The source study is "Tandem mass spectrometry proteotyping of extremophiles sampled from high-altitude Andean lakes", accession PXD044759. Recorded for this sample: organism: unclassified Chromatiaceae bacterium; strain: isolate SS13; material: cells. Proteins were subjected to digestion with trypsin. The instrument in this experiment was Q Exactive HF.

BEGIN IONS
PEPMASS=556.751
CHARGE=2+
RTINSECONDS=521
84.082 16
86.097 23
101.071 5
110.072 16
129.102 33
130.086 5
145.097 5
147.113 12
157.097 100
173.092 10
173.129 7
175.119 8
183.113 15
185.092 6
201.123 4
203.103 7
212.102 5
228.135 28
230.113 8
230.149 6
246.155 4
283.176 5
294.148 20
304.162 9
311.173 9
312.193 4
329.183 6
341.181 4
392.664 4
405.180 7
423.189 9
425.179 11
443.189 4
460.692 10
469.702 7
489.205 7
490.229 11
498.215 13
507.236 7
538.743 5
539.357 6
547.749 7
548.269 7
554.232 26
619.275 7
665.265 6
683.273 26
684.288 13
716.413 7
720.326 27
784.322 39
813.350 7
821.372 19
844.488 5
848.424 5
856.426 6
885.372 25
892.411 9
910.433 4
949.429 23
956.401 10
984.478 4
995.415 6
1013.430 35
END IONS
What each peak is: Imm-K-NH3 at 84.082 | a2+ at 129.102 | y1-NH3+ at 130.086 | int. AT-CO at 145.097 | y1+ at 147.113 | b2+ at 157.097 | int. AT at 173.092 | int. TT-H2O at 185.092 | int. TT at 203.103 | int. GAT-H2O at 212.102 | b3+ at 228.135 | int. GAT at 230.113 | y2-CH4SO+ at 230.149 | y2+ at 294.148 | b4-H2O+ at 311.173 | b4+ at 329.183 | y6++ at 392.664 | y3-H2O+ at 405.180 | y3+ at 423.189 | y7++ at 443.189 | y8-H2O++ at 469.702 | y4-CH4SO+ at 490.229 | y9-H2O++ at 498.215 | parent-H2O++ at 547.749 | y4+ at 554.232 | y5-CH4SO+ at 619.275 | y5-H2O+ at 665.265 | y5+ at 683.273 | y6-CH4SO+ at 720.326 | y6+ at 784.322 | y7-CH4SO+ at 821.372 | y7+ at 885.372 | y8-CH4SO+ at 892.411 | y9-CH4SO+ at 949.429 | y8+ at 956.401 | y9-H2O+ at 995.415 | y9+ at 1013.430
Possible sequences: {"VGATTEMEM(ox)K": "firm, 99%"}
Modified residues: oxidation on M9
Share of listed intensity explained: 74%
Order not fixed by the main ion series: none